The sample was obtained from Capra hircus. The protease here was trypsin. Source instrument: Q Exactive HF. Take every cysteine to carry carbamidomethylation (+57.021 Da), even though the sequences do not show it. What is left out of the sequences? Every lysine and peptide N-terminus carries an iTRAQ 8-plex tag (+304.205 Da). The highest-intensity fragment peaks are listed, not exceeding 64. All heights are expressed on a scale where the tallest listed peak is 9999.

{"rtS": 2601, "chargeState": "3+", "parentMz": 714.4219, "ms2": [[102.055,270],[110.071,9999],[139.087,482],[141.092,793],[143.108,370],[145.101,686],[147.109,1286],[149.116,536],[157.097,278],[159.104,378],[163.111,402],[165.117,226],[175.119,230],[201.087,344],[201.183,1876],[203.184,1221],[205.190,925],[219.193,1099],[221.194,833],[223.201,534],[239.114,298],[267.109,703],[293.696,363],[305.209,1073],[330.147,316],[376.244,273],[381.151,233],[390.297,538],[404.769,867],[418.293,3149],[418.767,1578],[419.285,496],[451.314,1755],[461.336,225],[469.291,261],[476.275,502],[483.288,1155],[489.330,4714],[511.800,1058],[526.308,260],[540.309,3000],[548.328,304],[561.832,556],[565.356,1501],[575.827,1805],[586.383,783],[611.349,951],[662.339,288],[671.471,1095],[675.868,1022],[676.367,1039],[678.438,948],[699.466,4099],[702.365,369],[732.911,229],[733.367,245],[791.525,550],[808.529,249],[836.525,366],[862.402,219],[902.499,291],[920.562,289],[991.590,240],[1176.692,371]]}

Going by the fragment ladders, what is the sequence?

The precursor, m/z 714.4219 with charge state 3+, has neutral mass 2140.244 Da.

Start at 19.018 (water plus a proton) and follow the y series from the C-terminus:
y1 451.314: +432.296 = K(+304.21)
y2 565.356: +114.042 = N
y3 678.438: +113.082 = L/I
y4 791.525: +113.087 = L/I
y5 920.562: +129.037 = E
y6 991.590: +71.028 = A
From: last y ion; to: whole peptide (MH+); difference: 1149.66 = a gap, left open

b series, read from the N-terminus, beginning at a proton (1.007):
b1 418.293: +417.286 = L/I with the terminal +304.21
b2 489.330: +71.037 = A
b3 586.383: +97.053 = P
b4 699.466: +113.083 = L/I
b5 836.525: +137.059 = H

Joining the ladders at b 836.525 and y 991.590: 314.14 = a gap that may be Q + W (this step gives no order)

Putting the steps together: LAPLH(314.14 Da)AELLNK. This is not a full sequence. Each L may be isoleucine.

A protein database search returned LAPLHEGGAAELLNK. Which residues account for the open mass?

The gap of 314.14 is EGGA, calculated 314.123.
Total: 2140.247 Da calculated, 2140.244 Da from the precursor.

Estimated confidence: 99%
Fragment matches:
  110.07 imm. H
  489.33 b2
  699.47 b4
  418.29 b1
  540.31 b8++
  575.83 b9++
  451.31 y1
  418.77 b5++
  565.36 y2
  483.29 b6++
  671.47 a4
  305.21 tag ion
  511.80 b7++
  676.37 b11++ 13C
  675.87 b11++
  611.35 b10++
  678.44 y3
  586.38 b3
  267.11 int(HE)
  791.53 y4
  390.30 a1
  1176.69 y9
  836.53 b5
  201.09 int(AE)
  548.33 y2-NH3
  239.11 int(HE-CO)
  920.56 y5
  102.06 imm. E
  808.53 a5
  991.59 y6
  381.15 int(HEGG)
  461.34 a2